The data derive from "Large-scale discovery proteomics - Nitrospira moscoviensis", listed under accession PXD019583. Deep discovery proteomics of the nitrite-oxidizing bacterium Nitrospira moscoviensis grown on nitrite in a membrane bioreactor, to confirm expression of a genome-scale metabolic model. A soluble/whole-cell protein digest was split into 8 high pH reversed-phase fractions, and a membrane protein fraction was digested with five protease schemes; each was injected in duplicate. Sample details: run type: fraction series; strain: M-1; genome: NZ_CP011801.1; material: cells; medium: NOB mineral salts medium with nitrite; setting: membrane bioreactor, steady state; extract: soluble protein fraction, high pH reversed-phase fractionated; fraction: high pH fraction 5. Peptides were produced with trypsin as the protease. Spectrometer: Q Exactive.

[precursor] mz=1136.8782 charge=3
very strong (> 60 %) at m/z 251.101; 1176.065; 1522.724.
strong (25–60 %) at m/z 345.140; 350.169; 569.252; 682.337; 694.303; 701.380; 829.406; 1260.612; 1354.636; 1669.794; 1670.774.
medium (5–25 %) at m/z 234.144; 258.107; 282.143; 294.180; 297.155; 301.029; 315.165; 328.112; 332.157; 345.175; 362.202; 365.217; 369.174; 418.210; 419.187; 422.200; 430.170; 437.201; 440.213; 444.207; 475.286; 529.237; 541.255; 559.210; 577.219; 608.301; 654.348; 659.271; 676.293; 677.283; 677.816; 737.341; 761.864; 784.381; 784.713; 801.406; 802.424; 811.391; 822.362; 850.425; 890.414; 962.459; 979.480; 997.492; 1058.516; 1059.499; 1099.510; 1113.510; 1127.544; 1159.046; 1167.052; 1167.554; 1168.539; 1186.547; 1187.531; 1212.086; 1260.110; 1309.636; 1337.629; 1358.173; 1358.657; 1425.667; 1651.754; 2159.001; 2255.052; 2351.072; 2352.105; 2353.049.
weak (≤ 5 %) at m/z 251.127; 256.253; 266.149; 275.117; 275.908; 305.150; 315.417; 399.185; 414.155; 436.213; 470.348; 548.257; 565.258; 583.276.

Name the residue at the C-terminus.
Lysine [K].

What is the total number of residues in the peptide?
The peptide has 32 residues.

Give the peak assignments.
y2 +SK at 234.144, y3 +Q at 362.202, y4 +L at 475.286, y6 +PE at 701.380, y7 +T at 802.424, y8 +C[+57.0215] at 962.459, y9 +H at 1099.510, y10 +S at 1186.547, y12 +PA at 1354.636, y12++ at 677.816, y13 +A at 1425.667, y14 +P at 1522.724, y14++ at 761.864, y15 +F at 1669.794, y21++ at 1127.544, y22++ +P at 1176.065, y24++ +PA at 1260.110, y25++ +V at 1309.636, y26++ +P at 1358.173, b2 +SY at 251.101, b3 +V at 350.169, b4 +S at 437.201, b5 +Q at 565.258, b6 +E at 694.303, b8 +PV at 890.414, b10 +PA at 1058.516, y3-NH3 at 345.175, y9-H2O++ at 541.255, y10-H2O at 1168.539, y22-H2O++ at 1167.052, y22-NH3++ at 1167.554, b3-H2O at 332.157, b4-H2O at 419.187, b6-H2O at 676.293, internal-QE at 258.107, internal-PAP at 266.149, internal-PPS at 282.143, internal-PVP at 294.180, internal-VSQ-H2O at 297.155, internal-VSQ at 315.165, internal-SQE at 345.140, internal-PVPA at 365.217, internal-PPSS at 369.174, internal-PPSSA at 440.213, internal-VSQE at 444.207, internal-PPSSAE at 569.252, y24++ isotope at 1260.612

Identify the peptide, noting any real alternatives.
* SYVSQEPVPAPPSSAEIFPAPASHC[+57.0215]TPELQSK (99%)

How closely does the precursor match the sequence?
Theory gives m/z 1136.8854; the error is then -6.3 ppm.